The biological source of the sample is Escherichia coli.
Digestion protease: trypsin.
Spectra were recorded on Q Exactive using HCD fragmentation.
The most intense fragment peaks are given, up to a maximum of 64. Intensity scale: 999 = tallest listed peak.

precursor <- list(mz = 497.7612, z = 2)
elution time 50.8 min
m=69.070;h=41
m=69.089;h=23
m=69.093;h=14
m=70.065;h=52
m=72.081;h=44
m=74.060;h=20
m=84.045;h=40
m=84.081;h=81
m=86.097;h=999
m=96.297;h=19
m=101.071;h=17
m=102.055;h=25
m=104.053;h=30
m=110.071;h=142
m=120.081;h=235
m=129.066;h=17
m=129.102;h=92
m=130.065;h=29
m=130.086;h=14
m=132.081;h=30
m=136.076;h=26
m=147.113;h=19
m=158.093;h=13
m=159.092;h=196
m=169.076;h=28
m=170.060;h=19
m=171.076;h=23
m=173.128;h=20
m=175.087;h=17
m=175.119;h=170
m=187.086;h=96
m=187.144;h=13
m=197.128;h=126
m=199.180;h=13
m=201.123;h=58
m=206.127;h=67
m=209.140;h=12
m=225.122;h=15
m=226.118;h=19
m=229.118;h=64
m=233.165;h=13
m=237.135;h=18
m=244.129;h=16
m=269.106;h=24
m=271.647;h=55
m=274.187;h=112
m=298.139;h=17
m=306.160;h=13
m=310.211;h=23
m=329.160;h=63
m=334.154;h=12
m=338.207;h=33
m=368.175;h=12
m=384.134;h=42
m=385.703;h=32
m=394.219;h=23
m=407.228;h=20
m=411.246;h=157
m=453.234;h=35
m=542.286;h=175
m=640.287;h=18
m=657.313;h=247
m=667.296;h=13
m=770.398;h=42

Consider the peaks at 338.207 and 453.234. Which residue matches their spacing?
Difference 115.027, in line with aspartate (D) (residue mass 115.027).

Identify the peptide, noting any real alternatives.
[Gln->pyro-Glu]-QLIDMHVR
Confidence: confident, 99%

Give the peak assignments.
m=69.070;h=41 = ?
m=69.089;h=23 = ?
m=69.093;h=14 = ?
m=70.065;h=52 = ?
m=72.081;h=44 = imm V
m=74.060;h=20 = ?
m=84.045;h=40 = a(1)
m=84.081;h=81 = ?
m=86.097;h=999 = imm L/I
m=96.297;h=19 = ?
m=101.071;h=17 = imm Q
m=102.055;h=25 = ?
m=104.053;h=30 = imm M
m=110.071;h=142 = imm H
m=120.081;h=235 = ?
m=129.066;h=17 = ?
m=129.102;h=92 = ?
m=130.065;h=29 = ?
m=130.086;h=14 = ?
m=132.081;h=30 = ?
m=136.076;h=26 = ?
m=147.113;h=19 = ?
m=158.093;h=13 = y(1)-NH3
m=159.092;h=196 = ?
m=169.076;h=28 = ?
m=170.060;h=19 = ?
m=171.076;h=23 = ?
m=173.128;h=20 = ?
m=175.087;h=17 = ?
m=175.119;h=170 = y(1)
m=187.086;h=96 = ?
m=187.144;h=13 = ?
m=197.128;h=126 = a(2)
m=199.180;h=13 = ?
m=201.123;h=58 = int. ID-CO
m=206.127;h=67 = ?
m=209.140;h=12 = int. HV-CO
m=225.122;h=15 = b(2)
m=226.118;h=19 = ?
m=229.118;h=64 = int. ID
m=233.165;h=13 = ?
m=237.135;h=18 = int. HV
m=244.129;h=16 = ?
m=269.106;h=24 = int. MH
m=271.647;h=55 = y(4)^2
m=274.187;h=112 = y(2)
m=298.139;h=17 = ?
m=306.160;h=13 = ?
m=310.211;h=23 = a(3)
m=329.160;h=63 = y(5)^2
m=334.154;h=12 = ?
m=338.207;h=33 = b(3)
m=368.175;h=12 = int. MHV
m=384.134;h=42 = int. DMH
m=385.703;h=32 = y(6)^2
m=394.219;h=23 = y(3)-NH3
m=407.228;h=20 = ?
m=411.246;h=157 = y(3)
m=453.234;h=35 = b(4)
m=542.286;h=175 = y(4)
m=640.287;h=18 = y(5)-NH3
m=657.313;h=247 = y(5)
m=667.296;h=13 = ?
m=770.398;h=42 = y(6)

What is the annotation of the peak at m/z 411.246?
m/z 411.246 = y(3); the last 3 residues (HVR), charge 1+.

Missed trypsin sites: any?
There are none.

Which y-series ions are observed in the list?
y1, y2, y3, y4, y5 and y6.

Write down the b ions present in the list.
b2, b3 and b4.